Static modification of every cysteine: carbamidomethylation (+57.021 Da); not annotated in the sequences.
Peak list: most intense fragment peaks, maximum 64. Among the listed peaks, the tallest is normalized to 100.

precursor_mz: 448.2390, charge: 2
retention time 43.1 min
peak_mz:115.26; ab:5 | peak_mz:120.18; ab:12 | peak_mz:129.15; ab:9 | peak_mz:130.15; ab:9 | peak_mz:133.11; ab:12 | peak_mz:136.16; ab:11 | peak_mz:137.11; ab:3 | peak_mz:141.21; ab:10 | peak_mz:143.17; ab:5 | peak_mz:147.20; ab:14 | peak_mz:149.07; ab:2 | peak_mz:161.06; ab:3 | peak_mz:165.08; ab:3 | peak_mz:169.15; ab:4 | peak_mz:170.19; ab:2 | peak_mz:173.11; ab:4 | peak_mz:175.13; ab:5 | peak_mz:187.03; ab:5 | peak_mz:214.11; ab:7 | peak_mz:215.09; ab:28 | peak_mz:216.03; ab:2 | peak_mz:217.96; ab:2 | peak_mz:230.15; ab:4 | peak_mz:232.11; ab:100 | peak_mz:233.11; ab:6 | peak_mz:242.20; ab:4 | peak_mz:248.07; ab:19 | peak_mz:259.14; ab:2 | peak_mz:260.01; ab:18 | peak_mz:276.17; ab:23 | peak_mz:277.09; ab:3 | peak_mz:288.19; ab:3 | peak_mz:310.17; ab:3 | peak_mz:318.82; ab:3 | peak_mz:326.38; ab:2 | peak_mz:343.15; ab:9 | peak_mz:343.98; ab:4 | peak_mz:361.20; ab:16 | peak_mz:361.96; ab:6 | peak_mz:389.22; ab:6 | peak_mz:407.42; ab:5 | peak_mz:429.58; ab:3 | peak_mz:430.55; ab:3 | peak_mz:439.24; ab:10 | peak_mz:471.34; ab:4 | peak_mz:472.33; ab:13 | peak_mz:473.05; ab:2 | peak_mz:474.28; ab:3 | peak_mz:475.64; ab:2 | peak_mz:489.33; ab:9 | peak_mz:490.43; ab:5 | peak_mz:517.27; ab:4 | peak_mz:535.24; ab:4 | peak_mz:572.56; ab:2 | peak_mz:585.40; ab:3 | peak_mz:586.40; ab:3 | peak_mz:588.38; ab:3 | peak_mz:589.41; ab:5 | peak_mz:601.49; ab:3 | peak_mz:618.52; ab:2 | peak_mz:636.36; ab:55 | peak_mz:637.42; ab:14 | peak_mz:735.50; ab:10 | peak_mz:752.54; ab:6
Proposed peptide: CVFQLTK [near certain, 99%]
PTMs: only the fixed ones
Mass error: +0.1 ppm
Neutral mass: 894.463 Da
Ions assigned:
- 232.11: a2
- 636.36: y5
- 248.07: y2
- 260.01: b2
- 361.20: y3
- 147.20: y1
- 637.42: y5 isotope
- 472.33: y4-NH3
- 120.18: F immonium
- 133.11: a1
- 735.50: y6
- 439.24: parent-H2O²⁺
- 343.15: y3-H2O
- 129.15: y1-H2O
- 489.33: y4
- 389.22: b3-H2O
- 535.24: b4
- 517.27: b4-H2O
- 242.20: b2-H2O
- 230.15: y2-H2O
- 471.34: y4-H2O

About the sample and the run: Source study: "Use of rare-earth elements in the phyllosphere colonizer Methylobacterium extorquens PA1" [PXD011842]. The biological source of the sample is Methylorubrum extorquens PA1. Sample conditions: strain: PA1; material: bacterial cells. Protein digestion was performed with trypsin. Setup: Orbitrap Fusion, HCD. Low-resolution MS/MS; allow 0.5 m/z on fragment masses.